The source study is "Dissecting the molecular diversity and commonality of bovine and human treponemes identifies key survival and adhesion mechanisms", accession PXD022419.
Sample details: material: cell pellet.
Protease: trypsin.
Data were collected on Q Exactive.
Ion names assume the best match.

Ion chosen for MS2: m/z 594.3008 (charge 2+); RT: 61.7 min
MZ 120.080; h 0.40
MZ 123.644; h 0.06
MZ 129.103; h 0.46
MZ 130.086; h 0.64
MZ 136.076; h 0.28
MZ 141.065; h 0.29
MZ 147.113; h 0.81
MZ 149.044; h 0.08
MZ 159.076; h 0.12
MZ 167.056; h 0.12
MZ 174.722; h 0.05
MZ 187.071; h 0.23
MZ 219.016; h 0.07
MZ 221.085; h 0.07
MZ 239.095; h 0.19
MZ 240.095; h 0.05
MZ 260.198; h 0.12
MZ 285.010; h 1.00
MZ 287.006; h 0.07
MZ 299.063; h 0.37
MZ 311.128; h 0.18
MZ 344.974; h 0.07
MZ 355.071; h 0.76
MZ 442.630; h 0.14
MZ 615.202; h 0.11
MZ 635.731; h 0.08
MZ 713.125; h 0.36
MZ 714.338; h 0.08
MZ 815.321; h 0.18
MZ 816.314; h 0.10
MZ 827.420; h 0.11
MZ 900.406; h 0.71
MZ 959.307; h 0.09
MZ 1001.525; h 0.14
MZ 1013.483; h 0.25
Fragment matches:
y1: 147.113
y2: 260.198
y9: 1001.525
b2: 187.071
b6: 615.202
b8: 815.321
y1-H2O: 129.103
y1-NH3: 130.086
a2: 159.076
immonium F: 120.080
ID: ADGSFDLSLLK, carrying a sodium ion in place of a proton (+21.982 Da) at an undetermined site [0.90]
Neutral mass: 1186.587 Da